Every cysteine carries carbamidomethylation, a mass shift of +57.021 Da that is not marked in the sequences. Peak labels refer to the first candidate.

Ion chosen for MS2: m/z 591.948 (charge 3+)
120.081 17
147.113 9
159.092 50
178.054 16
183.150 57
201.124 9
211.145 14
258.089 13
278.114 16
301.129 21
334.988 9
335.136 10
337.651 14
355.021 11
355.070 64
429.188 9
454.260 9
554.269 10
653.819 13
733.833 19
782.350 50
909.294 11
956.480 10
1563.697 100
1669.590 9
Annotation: 1563.70 is y13, 183.15 is a2, 782.35 is y13²⁺, 733.83 is y12²⁺, 120.08 is immonium F, 211.15 is b2, 337.65 is y5²⁺, 653.82 is y11²⁺, 258.09 is PC internal, 147.11 is y1, 201.12 is SL internal
Peptide matches:
1. PLPCGSLDFIHTCEK (90%)
Mods: only the fixed ones
Theoretical neutral mass: 1772.8226 Da
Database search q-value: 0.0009
From protein: Transcriptional repressor NF-X1 (NFX1, Q12986)
Residues: 629-643
Stretches of unproven order: P1-L2, G5-I10, H11-E14

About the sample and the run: Sample origin: Homo sapiens. Conditions of this sample: strain: HEK293T; material: cell lysate immunoprecipitate; genotype: overexpression of tagged ZMYND8, ubiquitin and SPOP. The peptides come from proteins digested with trypsin. Spectrometer: LTQ Orbitrap Elite. Fragments with a clear isotope pattern were recalculated as singly charged ions.